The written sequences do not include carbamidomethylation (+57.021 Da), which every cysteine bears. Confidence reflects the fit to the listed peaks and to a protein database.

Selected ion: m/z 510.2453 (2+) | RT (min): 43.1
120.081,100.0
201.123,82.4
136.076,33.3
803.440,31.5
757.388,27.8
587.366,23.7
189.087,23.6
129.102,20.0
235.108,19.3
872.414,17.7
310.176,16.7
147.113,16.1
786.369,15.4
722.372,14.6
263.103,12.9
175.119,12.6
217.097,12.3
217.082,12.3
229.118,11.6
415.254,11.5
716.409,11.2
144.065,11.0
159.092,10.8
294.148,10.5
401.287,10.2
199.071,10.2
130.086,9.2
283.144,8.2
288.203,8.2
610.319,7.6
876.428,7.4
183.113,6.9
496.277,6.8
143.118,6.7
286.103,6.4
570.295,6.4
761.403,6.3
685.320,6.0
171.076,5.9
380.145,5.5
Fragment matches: 147.113 y1 +K; 310.176 y2 +Y; 496.277 y4 +SV; 610.319 y5 +N; 757.388 y6 +F; 872.414 y7 +D; 263.103 b2 +FD; 129.102 y1-H2O; 130.086 y1-NH3; 235.108 a2; 120.081 imm F; 136.076 imm Y
Assignment: FDFNSVYK (0.99)
Mods: none
Theoretical neutral mass: 1018.4760 Da
Error: +0.0 ppm
Backbone bonds with an ion: 6 of 7
Order not fixed by the main ion series: S5-V6

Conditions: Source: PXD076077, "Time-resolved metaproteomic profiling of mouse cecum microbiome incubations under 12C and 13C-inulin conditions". The protease here was trypsin. Spectra were acquired by HCD fragmentation; the instrument was Orbitrap Fusion.